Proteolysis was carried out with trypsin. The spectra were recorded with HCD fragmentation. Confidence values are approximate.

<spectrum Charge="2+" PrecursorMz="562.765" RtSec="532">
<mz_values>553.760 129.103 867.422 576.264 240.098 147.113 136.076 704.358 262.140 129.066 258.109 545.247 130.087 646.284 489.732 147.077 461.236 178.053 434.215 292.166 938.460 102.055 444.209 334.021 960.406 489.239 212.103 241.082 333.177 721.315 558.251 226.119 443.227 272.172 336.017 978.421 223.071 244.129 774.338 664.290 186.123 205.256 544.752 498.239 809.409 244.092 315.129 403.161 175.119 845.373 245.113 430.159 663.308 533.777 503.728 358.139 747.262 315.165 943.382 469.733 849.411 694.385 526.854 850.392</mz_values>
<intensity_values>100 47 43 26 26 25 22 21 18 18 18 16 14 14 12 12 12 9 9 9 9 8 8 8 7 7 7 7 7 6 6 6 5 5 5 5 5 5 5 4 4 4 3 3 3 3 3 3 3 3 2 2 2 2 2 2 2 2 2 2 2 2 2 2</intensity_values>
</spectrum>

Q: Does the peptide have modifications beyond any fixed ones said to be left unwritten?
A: No.

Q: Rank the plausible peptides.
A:
#1 EQYKDQADK (very strong)

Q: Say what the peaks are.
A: y1+ 147.11 | y2+ 262.14 | y3+ 333.18 | y4+ 461.24 | y5+ 576.26 | y6+ 704.36 | y7+ 867.42 | y7++ 434.22 | y8++ 498.24 | b2+ 258.11 | b5+ 664.29 | b8+ 978.42 | y1-H2O+ 129.10 | y1-NH3+ 130.09 | y2-H2O+ 244.13 | y2-NH3+ 245.11 | y3-H2O+ 315.17 | y4-H2O+ 443.23 | y4-NH3+ 444.21 | y5-H2O+ 558.25 | y7-H2O+ 849.41 | y7-NH3+ 850.39 | y8-H2O++ 489.24 | y8-NH3++ 489.73 | b2-H2O+ 240.10 | b2-NH3+ 241.08 | b3-H2O+ 403.16 | b5-H2O+ 646.28 | b6-H2O+ 774.34 | b7-H2O+ 845.37 | b8-H2O+ 960.41 | a1+ 102.06 | p-H2O++ 553.76 | int DQ 244.09 | int YK 292.17 | int DQA 315.13 | int DQAD 430.16 | Y immonium 136.08

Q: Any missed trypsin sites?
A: Yes; the enzyme missed 1, after K4.

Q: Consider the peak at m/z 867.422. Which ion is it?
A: Ion y7+ is the peak at m/z 867.422: the last 7 residues (YKDQADK), charge 1+.